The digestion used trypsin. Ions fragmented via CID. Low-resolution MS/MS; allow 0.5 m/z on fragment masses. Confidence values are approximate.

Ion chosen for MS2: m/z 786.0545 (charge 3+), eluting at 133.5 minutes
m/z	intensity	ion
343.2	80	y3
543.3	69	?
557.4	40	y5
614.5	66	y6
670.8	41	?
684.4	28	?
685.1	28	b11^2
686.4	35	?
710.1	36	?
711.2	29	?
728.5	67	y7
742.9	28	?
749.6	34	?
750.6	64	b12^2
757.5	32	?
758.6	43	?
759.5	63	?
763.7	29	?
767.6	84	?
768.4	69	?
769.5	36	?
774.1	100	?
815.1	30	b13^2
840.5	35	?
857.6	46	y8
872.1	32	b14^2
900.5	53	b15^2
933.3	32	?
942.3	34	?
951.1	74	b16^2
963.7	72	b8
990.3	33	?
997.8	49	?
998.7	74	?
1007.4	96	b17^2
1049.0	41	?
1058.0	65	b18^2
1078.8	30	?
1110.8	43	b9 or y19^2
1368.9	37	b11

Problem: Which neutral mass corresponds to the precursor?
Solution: By the relation M = (m/z − 1.00728) × 3, M is 2355.142 Da.

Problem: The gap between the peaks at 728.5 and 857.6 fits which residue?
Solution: The gap comes to 129.1. The residue that fits is glutamate (E), residue mass 129.0.

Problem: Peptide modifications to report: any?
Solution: Reportable modification: yes; a heavy SILAC label on K1 and a heavy SILAC label on R20.

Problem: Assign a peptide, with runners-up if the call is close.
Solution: K[Label:13C(6)15N(2)]LEEINDIFEEMENGTITGR[Label:13C(6)15N(4)]
Confidence: 0.99

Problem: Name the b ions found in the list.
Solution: b8, b11, b12, b13, b14, b15, b16, b17 and b18.

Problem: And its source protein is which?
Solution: Alcohol dehydrogenase (adh1, A0A0H3KB93), residues 312 to 331.